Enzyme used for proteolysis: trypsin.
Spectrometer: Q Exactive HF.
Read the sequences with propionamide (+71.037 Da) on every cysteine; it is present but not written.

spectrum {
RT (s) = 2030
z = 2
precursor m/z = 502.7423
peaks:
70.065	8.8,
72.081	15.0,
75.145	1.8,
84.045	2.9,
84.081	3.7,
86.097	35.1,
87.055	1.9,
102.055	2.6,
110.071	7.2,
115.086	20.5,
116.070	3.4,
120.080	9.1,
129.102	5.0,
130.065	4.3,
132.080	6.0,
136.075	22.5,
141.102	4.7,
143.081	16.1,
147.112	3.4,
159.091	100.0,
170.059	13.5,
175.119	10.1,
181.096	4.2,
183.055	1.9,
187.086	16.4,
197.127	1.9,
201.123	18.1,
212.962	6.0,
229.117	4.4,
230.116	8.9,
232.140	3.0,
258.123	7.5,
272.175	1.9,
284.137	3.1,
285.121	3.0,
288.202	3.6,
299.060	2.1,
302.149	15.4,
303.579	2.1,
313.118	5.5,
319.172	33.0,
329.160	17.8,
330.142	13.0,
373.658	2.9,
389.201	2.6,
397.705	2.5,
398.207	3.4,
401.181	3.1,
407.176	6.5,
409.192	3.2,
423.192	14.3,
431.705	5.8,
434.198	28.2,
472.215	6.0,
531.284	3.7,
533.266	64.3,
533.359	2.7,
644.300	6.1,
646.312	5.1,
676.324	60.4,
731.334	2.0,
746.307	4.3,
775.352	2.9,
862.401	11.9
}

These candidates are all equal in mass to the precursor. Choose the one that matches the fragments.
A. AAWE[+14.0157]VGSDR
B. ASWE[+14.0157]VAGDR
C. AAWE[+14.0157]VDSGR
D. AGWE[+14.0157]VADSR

C - AAWE[+14.0157]VDSGR.

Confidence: 90%
Labelled peaks: {"imm V": 72.08, "a2": 115.09, "b2": 143.08, "imm W": 159.09, "y1": 175.12, "y2": 232.14, "int AW": 258.12, "int WE[+14.0157]-CO": 302.15, "y3": 319.17, "b3": 329.16, "int WE[+14.0157]": 330.14, "int AWE[+14.0157]": 401.18, "y7-NH3++": 423.19, "y7++": 431.71, "y4": 434.20, "b4": 472.22, "y5": 533.27, "y6": 676.32, "y7": 862.40}